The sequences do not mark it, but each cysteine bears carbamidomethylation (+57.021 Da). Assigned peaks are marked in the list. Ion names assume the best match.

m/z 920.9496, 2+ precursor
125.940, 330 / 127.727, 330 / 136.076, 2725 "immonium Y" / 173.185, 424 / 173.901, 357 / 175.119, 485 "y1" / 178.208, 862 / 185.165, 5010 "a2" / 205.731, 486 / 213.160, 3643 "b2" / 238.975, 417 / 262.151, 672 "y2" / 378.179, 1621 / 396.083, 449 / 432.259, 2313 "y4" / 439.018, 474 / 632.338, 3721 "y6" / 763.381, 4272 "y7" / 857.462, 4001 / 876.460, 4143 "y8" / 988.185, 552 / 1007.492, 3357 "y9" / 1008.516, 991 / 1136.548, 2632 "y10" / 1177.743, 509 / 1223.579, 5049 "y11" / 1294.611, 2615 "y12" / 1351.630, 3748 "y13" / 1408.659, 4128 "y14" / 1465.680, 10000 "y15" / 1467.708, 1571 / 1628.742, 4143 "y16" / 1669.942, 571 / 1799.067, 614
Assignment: VIYGGGASEMLMAEAVSR [firm, 99%]
Mods: none | Chemical formula: C78H129N21O26S2 | Calculated monoisotopic mass: 1839.8859 Da | Error: -0.7 ppm | Intensity explained: 81% | Bonds covered: 14 of 17 | Source protein: T-complex protein 1 subunit beta (LOC113508363, A0A7E5X1U5) | Residues: 407-424 | Organism: Trichoplusia ni | Neutral mass: 1839.885 Da | Stretches of unproven order: V1-I2, A13-E14, A15-V16

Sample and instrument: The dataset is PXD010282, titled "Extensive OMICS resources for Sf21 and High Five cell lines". The study covers Spodoptera frugiperda and Trichoplusia ni. Conditions of this sample: strain: High Five; material: cells; extract: tryptic peptides, high pH reversed-phase prefractionated; method: MaxQuant Andromeda peak list, HCD FTMS. Protease: trypsin. Processing: isotope clusters collapsed and converted to charge 1; other peaks left as measured.